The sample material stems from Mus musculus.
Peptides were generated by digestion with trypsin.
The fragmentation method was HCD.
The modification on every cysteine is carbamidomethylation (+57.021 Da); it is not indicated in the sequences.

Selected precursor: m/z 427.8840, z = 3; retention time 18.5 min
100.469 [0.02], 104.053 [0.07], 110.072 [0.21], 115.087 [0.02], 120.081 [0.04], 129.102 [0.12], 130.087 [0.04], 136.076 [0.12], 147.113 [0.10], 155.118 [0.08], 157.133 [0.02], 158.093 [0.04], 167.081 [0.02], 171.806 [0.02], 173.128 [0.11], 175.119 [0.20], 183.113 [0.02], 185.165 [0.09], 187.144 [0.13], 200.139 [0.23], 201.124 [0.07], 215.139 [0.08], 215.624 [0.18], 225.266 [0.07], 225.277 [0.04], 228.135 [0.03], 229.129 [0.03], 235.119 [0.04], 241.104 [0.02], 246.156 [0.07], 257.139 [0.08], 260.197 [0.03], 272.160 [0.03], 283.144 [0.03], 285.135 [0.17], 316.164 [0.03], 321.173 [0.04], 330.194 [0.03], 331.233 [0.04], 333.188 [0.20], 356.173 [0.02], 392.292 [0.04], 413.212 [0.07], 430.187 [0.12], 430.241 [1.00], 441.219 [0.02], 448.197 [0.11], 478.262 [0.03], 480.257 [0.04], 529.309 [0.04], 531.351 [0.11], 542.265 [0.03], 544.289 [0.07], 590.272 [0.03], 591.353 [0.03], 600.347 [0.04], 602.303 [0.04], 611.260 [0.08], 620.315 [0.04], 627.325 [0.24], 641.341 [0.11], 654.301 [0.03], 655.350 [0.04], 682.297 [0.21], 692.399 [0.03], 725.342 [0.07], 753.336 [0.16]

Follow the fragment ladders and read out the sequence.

Precursor m/z 427.8840, charge 3+, neutral mass 1280.630 Da.

y ions: C-terminus first, starting mass water plus a proton (19.018):
y1 175.119: +156.101 = R
y2 246.156: +71.037 = A
y3 333.188: +87.032 = S
y4 430.241: +97.053 = P
y5 529.309: +99.068 = V
y6 600.347: +71.038 = A
From: last y ion; to: whole peptide (MH+); difference: 681.29 = residues not identified by this step

Here is the b series, read from the N-terminus and starting from a proton (1.007):
b2 285.135: +284.128 = a gap (could be F + H, in either order)
b3 448.197: +163.062 = Y
b4 611.260: +163.063 = Y
b5 682.297: +71.037 = A
b6 753.336: +71.039 = A

Result: <284.128>YYAAVPSAR, incomplete where a mass is shown.

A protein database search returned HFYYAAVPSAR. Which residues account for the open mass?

Gap 284.128 -> HF (284.127)
Calculated mass 1280.630 Da; observed 1280.630 Da.

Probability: 0.99
Fragment ions: {"175.119": "y(1)", "246.156": "y(2)", "333.188": "y(3)", "430.241": "y(4)", "215.624": "y(4)++", "529.309": "y(5)", "600.347": "y(6)", "285.135": "b(2)", "448.197": "b(3)", "611.260": "b(4)", "682.297": "b(5)", "753.336": "b(6)", "158.093": "y(1)-NH3", "229.129": "y(2)-NH3", "316.164": "y(3)-NH3", "413.212": "y(4)-NH3", "430.187": "b(3)-H2O", "257.139": "a(2)", "654.301": "a(5)", "725.342": "a(6)", "110.072": "imm. H", "120.081": "imm. F", "136.076": "imm. Y"}